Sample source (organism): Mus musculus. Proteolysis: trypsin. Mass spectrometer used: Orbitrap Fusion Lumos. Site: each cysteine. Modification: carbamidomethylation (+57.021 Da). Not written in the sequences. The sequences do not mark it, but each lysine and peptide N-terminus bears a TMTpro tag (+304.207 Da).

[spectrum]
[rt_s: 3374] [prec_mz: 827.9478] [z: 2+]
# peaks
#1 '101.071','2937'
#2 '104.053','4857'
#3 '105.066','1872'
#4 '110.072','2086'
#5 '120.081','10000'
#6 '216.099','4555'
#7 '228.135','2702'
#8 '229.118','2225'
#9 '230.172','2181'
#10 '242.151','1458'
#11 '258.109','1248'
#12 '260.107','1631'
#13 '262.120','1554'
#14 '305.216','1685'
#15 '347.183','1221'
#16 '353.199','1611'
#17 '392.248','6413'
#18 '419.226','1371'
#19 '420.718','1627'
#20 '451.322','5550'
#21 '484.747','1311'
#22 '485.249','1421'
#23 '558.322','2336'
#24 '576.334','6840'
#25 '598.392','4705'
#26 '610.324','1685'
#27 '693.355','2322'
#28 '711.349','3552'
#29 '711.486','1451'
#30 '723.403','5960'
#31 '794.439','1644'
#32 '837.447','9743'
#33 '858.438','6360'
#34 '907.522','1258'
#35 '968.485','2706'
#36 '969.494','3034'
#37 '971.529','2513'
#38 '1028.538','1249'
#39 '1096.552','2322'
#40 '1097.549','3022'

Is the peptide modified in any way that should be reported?
None to report.

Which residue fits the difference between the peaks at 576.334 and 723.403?
The gap equals 147.069 and corresponds to phenylalanine (F), which has a residue mass of 147.068.

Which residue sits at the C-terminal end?
Valine (V).

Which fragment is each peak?
392.25 b1 | 576.33 b3 | 723.40 b4 | 837.45 b5 | 968.49 b6 | 1096.55 b7 | 228.14 y2-H2O | 229.12 y2-NH3 | 558.32 b3-H2O | 216.10 int. SQ | 242.15 int. QL | 260.11 int. MQ | 262.12 int. FN | 101.07 Imm-Q | 104.05 Imm-M | 120.08 Imm-F | 305.22 cleaved tag | 969.49 b6+i | 1097.55 b7+i

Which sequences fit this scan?
#1 SPSFNMQLISQV, probability 99%

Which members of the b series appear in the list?
b1, b3, b4, b5, b6 and b7.

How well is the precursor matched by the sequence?
Compared with the calculated m/z (827.9433), the error amounts to +5.4 ppm.

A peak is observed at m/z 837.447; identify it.
m/z 837.447 represents b5, namely the first 5 residues (SPSFN), charge 1+.